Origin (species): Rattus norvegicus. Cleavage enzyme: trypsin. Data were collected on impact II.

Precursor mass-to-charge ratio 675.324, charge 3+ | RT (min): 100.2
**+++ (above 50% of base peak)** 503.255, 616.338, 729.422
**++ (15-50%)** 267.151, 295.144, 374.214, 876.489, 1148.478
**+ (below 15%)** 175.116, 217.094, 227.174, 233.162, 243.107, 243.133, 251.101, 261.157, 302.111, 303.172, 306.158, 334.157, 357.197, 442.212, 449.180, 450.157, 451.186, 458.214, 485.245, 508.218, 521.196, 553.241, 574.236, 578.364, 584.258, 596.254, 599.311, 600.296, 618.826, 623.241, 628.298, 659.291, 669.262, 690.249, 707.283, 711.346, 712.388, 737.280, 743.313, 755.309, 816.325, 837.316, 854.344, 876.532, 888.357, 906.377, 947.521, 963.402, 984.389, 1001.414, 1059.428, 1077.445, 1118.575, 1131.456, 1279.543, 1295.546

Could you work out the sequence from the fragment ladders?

Precursor record: m/z 675.324 | charge 3+ | neutral mass 2022.950 Da.

y series, C-terminal residue first, counted from water plus a proton (19.018):
y1 175.116: +156.098 = R
y2 303.172: +128.056 = Q
y3 374.214: +71.042 = A
y4 503.255: +129.041 = E
y5 616.338: +113.083 = L/I
y6 729.422: +113.084 = L/I
y7 876.489: +147.067 = F
y8 947.521: +71.032 = A
y10 1118.575: +171.054 = a gap that fits G + N (order open)
Mass difference, last y ion to MH+: 905.38 = an unread stretch

The b series is read from the N-terminus and starts from a proton (1.007):
b2 295.144: +294.137 = possibly F + F
b3 442.212: +147.068 = F
b4 628.298: +186.086 = W
b5 743.313: +115.015 = D
b6 906.377: +163.064 = Y
b7 963.402: +57.025 = G
b8 1077.445: +114.043 = N
b9 1148.478: +71.033 = A
b10 1295.546: +147.068 = F

Partial sequence: [294.137]FWDYGNAFLLEAQR. Each L may be isoleucine.

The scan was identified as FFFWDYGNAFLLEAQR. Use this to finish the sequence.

FF accounts for the 294.137 gap (calc. 294.137).
Total: 2022.963 Da calculated, 2022.950 Da from the precursor.

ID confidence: 99%
Peaks accounted for: 175.116: y1+, 227.174: int LL, 233.162: int FL-CO, 243.107: int GNA, 243.133: int LE, 261.157: int FL, 267.151: a2+, 295.144: b2+, 302.111: int WD, 303.172: y2+, 374.214: y3+, 442.212: b3+, 449.180: int FWD, 450.157: int DYGN, 485.245: y4-H2O+, 503.255: y4+, 599.311: y5-NH3+, 600.296: a4+, 616.338: y5+, 628.298: b4+, 712.388: y6-NH3+, 729.422: y6+, 743.313: b5+, 876.489: y7+, 888.357: b6-H2O+, 906.377: b6+, 947.521: y8+, 963.402: b7+, 1059.428: b8-H2O+, 1077.445: b8+, 1118.575: y10+, 1131.456: b9-NH3+, 1148.478: b9+, 1295.546: b10+